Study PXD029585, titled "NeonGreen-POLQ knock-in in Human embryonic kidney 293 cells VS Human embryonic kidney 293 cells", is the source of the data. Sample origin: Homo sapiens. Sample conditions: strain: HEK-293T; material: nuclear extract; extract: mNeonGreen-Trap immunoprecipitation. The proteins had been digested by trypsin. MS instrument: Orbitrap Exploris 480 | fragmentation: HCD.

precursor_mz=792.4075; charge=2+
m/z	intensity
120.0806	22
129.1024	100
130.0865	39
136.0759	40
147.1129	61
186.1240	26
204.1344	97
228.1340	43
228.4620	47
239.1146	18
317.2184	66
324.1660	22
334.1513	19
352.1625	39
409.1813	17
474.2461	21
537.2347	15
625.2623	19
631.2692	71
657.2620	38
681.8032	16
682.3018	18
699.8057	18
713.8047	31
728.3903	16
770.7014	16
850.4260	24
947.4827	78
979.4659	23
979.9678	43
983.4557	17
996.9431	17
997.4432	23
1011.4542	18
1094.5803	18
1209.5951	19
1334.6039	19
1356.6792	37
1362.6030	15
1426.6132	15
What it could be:
1. VQFDGTNSAFKELK (prob. 90%)
Molecular formula: C71H110N18O23 | Precursor mass error: +0.8 ppm | Matched intensity: 32% | Backbone bonds with an ion: 4 of 13 | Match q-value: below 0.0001 | Protein: Cytoskeleton-associated protein 2 (CKAP2, Q8WWK9) | Position in protein: 607-620 | Organism: Homo sapiens | Measured neutral mass: 1582.800 Da | Order not fixed by the main ion series: V1-Q2, G5-L13
Interpreted peaks: immonium F 120.08; y1-H2O 129.10; y1-NH3 130.09; y1 147.11; b2 228.13; b6-NH3 631.27; y10 1094.58; y11 1209.60; y12 1356.68